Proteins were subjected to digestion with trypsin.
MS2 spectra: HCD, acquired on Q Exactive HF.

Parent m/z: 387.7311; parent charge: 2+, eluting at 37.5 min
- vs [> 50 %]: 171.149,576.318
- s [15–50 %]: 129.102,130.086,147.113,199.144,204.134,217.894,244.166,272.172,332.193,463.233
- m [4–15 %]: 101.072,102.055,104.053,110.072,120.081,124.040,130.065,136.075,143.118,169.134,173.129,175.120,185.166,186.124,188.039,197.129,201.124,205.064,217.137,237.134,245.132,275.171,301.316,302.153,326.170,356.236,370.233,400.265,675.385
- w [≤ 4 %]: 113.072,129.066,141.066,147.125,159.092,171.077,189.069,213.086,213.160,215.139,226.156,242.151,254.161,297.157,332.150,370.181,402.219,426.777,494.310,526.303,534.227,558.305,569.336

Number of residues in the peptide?
The peptide is 8 residues long.

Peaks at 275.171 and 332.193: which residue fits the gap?
That is a gap of 57.022, so it matches glycine (G) (residue mass 57.021).

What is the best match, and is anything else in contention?
1. VVIMGAGK (confidence 0.99)

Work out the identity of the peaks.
{"147.11": "y1", "204.13": "y2", "275.17": "y3", "332.19": "y4", "463.23": "y5", "576.32": "y6", "675.39": "y7", "199.14": "b2", "129.10": "y1-H2O", "130.09": "y1-NH3", "186.12": "y2-H2O", "171.15": "a2", "101.07": "int GA-CO", "129.07": "int GA", "185.17": "int VI-CO", "189.07": "int MG", "213.16": "int VI", "217.14": "int IM-CO", "245.13": "int IM", "302.15": "int IMG", "104.05": "M immonium"}

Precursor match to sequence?
The calculated m/z equals 387.7307; accordingly, the error equals +0.9 ppm.

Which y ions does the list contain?
y1, y2, y3, y4, y5, y6 and y7.

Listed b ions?
b2.

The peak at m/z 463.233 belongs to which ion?
m/z 463.233 is due to y5, that is, the last 5 residues (MGAGK), charge 1+.